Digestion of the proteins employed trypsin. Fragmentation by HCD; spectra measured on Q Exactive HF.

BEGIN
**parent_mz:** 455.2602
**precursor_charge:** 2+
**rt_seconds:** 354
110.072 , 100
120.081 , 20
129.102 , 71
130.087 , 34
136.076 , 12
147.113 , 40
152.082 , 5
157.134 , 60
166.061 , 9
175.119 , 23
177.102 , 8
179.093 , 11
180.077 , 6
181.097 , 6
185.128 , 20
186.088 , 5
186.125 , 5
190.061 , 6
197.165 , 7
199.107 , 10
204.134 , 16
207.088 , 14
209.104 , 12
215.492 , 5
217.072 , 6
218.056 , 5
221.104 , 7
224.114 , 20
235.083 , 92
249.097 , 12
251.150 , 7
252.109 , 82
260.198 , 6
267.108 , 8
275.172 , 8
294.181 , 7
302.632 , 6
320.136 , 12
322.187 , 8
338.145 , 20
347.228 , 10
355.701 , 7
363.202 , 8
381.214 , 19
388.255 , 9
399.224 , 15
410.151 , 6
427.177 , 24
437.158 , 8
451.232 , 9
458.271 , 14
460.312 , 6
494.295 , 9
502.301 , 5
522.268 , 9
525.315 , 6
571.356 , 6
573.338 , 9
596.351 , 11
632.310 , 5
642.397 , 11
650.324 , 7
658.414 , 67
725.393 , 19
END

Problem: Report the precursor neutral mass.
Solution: The neutral mass is 908.506 Da, from (m/z − 1.00728) × 2.

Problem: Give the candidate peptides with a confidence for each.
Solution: ALEAHLAGK
Confidence: very strong, 99%

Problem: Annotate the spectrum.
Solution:
110.072 imm. H
129.102 y1-H2O
130.087 y1-NH3
147.113 y1
157.134 a2
185.128 b2
186.125 y2-H2O
204.134 y2
275.172 y3
320.136 internal EAH-H2O
322.187 internal AHL
338.145 internal EAH
363.202 y7^2
388.255 y4
451.232 internal LEAH
522.268 b5
525.315 y5
596.351 y6
725.393 y7

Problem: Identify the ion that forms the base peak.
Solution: At m/z 110.072: imm. H, corresponding to the immonium ion of histidine.

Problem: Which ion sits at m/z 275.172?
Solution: m/z 275.172 represents y3, namely the last 3 residues (AGK), charge 1+.

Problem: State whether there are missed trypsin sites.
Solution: No, none.